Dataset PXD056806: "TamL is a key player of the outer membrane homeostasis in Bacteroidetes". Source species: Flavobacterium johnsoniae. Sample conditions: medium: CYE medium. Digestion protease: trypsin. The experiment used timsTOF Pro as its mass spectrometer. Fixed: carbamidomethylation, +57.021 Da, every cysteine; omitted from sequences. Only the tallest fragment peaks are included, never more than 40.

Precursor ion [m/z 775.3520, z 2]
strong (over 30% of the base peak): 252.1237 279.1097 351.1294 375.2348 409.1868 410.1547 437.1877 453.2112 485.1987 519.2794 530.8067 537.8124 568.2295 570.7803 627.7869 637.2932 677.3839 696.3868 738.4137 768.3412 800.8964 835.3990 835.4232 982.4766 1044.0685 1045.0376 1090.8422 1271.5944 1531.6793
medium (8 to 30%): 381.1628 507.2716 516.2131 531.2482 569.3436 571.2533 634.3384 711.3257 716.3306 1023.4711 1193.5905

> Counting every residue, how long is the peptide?
13 residues in total.

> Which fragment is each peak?
375.2348 y3 +TVR | 634.3384 y5 +QM | 835.3990 y7 +NS | 982.4766 y8 +F | 570.7803 y10 2+ +TG | 1271.5944 y11 +M | 410.1547 b3 +MFM | 568.2295 b5 +TG | 627.7869 y11-NH3 2+ | 437.1877 FMTG internal

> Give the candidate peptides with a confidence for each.
MFMTGFNSQMTVR (confident)

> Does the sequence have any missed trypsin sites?
Count: 0.

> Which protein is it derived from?
Protein involved in gliding motility SprA (SAMN05444388_101261, A0A1M5G5I4), residues 1241 to 1253.

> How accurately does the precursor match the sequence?
The calculated m/z is 775.3516, so the error is +0.5 ppm.

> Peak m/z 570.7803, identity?
m/z 570.7803 = y10 2+; the last 10 residues (TGFNSQMTVR), charge 2+.